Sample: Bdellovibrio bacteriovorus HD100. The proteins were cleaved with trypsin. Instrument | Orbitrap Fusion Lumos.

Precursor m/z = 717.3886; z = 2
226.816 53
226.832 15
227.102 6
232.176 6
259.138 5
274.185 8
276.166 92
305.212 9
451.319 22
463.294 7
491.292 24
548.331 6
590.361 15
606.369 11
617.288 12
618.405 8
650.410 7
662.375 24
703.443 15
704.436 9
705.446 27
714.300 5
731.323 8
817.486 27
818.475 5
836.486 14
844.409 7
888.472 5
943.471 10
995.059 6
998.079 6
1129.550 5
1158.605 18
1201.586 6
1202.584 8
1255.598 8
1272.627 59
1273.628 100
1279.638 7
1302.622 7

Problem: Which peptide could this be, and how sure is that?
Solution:
- (+304.21)-WVLNPEDTR: 99%

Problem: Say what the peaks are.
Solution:
ion	m/z
y2	276.166
y5	617.288
y6	731.323
y7	844.409
y8	943.471
b1	491.292
b2	590.361
b3	703.443
b4	817.486
b7	1158.605
y2-17	259.138
y6-17	714.300
a1	463.294
tag ion	305.212

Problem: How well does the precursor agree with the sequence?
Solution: Theoretical m/z = 717.3890, thus error = -0.6 ppm.

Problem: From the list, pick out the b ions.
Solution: b1, b2, b3, b4 and b7.

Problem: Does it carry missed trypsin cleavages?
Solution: It has none.